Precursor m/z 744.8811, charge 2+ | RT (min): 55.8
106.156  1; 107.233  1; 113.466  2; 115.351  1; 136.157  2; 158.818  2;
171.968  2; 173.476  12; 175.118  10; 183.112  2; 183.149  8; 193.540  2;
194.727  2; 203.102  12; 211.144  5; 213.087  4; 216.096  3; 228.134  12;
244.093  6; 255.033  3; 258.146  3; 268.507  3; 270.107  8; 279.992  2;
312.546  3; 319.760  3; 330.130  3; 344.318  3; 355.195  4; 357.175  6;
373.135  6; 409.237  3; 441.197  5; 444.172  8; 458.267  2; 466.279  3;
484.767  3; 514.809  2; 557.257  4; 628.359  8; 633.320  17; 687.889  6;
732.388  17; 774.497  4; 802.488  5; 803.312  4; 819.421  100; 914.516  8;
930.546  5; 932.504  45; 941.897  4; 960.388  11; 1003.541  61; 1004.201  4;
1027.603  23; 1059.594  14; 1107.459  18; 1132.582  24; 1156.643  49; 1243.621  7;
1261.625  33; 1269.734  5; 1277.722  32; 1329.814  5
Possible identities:
* INEEALSVTELDR (firm)
Molecular formula: C62H105N17O25
Theoretical neutral mass: 1487.7468 Da
Matched intensity: 54%
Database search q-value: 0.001
Protein: Programmed cell death 6-interacting protein (PDCD6IP, Q8WUM4)
Position in protein: 594-606
Protein's organism: Homo sapiens
Residues the ladder does not order: I1-N2, T9-D12
Peak assignments: y7 819.42, y9 1003.54, y8 932.50, y11 1261.63, y10 1132.58, y5 633.32, y6 732.39, b2 228.13, y1 175.12, int NEEA 444.17, y11-H2O 1243.62, b3 357.18, int NEE 373.14, int NE 244.09, b5 557.26, int EEA 330.13, int NE-CO 216.10

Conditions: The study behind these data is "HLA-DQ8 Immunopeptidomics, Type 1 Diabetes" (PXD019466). The sample analysed here came from Homo sapiens. Conditions of this sample: material: B lymphoblastoid cells (EBV-transformed), HLA-DQ8 immunopurified peptides; extract: anti-HLA-DQ immunoaffinity, acid elution. These are peptides measured without any protease digest. Which instrument? Orbitrap Fusion.